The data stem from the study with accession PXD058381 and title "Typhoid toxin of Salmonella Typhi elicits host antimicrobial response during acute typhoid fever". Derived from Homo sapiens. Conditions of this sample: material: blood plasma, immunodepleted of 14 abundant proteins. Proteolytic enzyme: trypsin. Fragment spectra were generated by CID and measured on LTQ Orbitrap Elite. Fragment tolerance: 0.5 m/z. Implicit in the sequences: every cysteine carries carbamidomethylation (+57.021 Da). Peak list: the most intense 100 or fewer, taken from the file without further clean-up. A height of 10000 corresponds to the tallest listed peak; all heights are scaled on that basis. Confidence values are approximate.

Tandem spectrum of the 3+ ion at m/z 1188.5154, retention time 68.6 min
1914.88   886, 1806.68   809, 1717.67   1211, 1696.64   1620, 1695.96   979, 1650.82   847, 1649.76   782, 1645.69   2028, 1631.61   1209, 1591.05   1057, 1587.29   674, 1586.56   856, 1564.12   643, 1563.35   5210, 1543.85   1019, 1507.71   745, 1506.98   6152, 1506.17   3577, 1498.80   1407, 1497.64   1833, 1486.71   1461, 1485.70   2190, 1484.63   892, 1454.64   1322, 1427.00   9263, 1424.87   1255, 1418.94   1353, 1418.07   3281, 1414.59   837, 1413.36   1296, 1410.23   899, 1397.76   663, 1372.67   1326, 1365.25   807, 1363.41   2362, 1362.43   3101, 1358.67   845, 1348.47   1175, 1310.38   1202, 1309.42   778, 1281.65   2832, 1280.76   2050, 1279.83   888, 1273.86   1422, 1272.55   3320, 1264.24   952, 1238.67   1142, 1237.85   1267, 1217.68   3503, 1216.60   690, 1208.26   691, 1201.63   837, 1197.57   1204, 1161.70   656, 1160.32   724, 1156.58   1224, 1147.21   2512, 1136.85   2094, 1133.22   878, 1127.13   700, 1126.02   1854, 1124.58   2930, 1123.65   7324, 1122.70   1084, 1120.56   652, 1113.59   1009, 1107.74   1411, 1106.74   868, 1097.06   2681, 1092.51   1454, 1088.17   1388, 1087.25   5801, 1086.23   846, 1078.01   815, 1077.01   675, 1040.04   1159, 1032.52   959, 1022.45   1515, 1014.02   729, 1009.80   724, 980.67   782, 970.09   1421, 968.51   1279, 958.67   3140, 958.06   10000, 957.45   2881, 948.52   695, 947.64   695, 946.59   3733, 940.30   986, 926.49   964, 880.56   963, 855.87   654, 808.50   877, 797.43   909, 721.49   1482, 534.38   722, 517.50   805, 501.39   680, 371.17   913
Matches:
  TSSYLCQ[Deamidated]YQCVNEP[Oxidation]GKFSCMCPQGYQVVR, probability 45%
  TSSYLCQYQCVN[Deamidated]EPGKFSCM[Oxidation]CPQGYQVVR, probability 30%
  TSSYLCQYQCVNEPGKFSCM[Oxidation]CPQGYQVVR isolated at M+1, probability 10%
  TSSYLCQYQCVNEPGKFSCM[Oxidation]CPQ[Deamidated]GYQVVR, probability 5%
From protein: EGF-containing fibulin-like extracellular matrix protein 1 (EFEMP1, Q12805)
Observed mass: 3562.524 Da
Fragment assignments, taking the likeliest candidate: 501.39 y4+ | 534.38 b5-H2O+ | 721.49 y6+ | 880.56 y14++ | 946.59 y8+ | 947.64 y8+ isotope | 958.06 b16-H2O++ | 1087.25 y18++ | 1097.06 y26+++ | 1106.74 y9+ | 1126.02 y27+++ | 1136.85 y19++ | 1216.60 y20++ | 1280.76 y21++ | 1309.42 b21++ | 1362.43 y22++ | 1397.76 y11+ | 1427.00 y23++ | 1484.63 y12+ | 1506.98 y24++ | 1563.35 y25++ | 1587.29 b26-H2O++ | 1631.61 y13+ | 1645.69 b27++